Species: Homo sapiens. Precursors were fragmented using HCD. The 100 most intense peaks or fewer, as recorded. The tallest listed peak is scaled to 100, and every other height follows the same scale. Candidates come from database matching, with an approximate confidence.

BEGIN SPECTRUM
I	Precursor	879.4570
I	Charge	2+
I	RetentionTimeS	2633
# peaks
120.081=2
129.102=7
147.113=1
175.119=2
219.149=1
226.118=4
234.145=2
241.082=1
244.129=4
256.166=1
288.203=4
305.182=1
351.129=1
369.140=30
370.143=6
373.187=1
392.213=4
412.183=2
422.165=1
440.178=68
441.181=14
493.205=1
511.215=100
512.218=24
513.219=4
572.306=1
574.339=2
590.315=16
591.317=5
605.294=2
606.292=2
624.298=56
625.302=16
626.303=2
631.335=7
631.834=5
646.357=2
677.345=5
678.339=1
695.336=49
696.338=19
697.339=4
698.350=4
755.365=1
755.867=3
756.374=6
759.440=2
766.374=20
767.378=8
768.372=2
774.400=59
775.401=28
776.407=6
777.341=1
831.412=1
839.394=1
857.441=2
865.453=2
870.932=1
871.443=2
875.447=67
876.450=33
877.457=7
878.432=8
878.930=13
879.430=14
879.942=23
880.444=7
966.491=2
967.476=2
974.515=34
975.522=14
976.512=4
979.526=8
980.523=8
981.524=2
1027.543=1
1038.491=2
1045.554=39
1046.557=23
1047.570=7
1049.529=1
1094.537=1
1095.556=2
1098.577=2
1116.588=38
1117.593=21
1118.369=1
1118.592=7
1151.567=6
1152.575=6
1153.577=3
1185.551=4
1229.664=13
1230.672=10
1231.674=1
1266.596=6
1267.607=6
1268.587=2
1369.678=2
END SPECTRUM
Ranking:
1. Q(deam)EQAALAAVTPSPTSASK [probable, 85%]
Mods: deamidation on Q1 | Calculated mass: 1756.8843 Da | Explained intensity: 82% | Precursor neutral mass: 1756.899 Da | Order not shown by the fragments: Q1-A5, P13-T14
Assigned peaks:
m/z 129.102: y1-H2O
m/z 147.113: y1
m/z 234.145: y2
m/z 241.082: b2-H2O
m/z 256.166: int AAL
m/z 305.182: y3
m/z 369.140: b3-H2O
m/z 370.143: b3-H2O iso1
m/z 392.213: y4
m/z 440.178: b4-H2O
m/z 441.181: b4-H2O iso1
m/z 511.215: b5-H2O
m/z 512.218: b5-H2O iso1
m/z 513.219: b5-H2O iso2
m/z 572.306: y6-H2O
m/z 590.315: y6
m/z 591.317: y6 iso1
m/z 624.298: b6-H2O
m/z 625.302: b6-H2O iso1
m/z 626.303: b6-H2O iso2
m/z 677.345: y7
m/z 695.336: b7-H2O
m/z 696.338: b7-H2O iso1
m/z 697.339: b7-H2O iso2
m/z 766.374: b8-H2O
m/z 767.378: b8-H2O iso1
m/z 774.400: y8
m/z 775.401: y8 iso1
m/z 776.407: y8 iso2
m/z 857.441: y9-H2O
m/z 870.932: p-NH3 2+
m/z 875.447: y9
m/z 876.450: y9 iso1
m/z 877.457: y9 iso2
m/z 966.491: b10-H2O
m/z 967.476: b10-NH3
m/z 974.515: y10
m/z 975.522: y10 iso1
m/z 1027.543: y11-H2O
m/z 1045.554: y11
m/z 1046.557: y11 iso1
m/z 1098.577: y12-H2O
m/z 1116.588: y12
m/z 1117.593: y12 iso1
m/z 1118.592: y12 iso2
m/z 1151.567: b12-NH3
m/z 1152.575: b12-NH3 iso1
m/z 1153.577: b12-NH3 iso2
m/z 1229.664: y13
m/z 1230.672: y13 iso1
m/z 1231.674: y13 iso2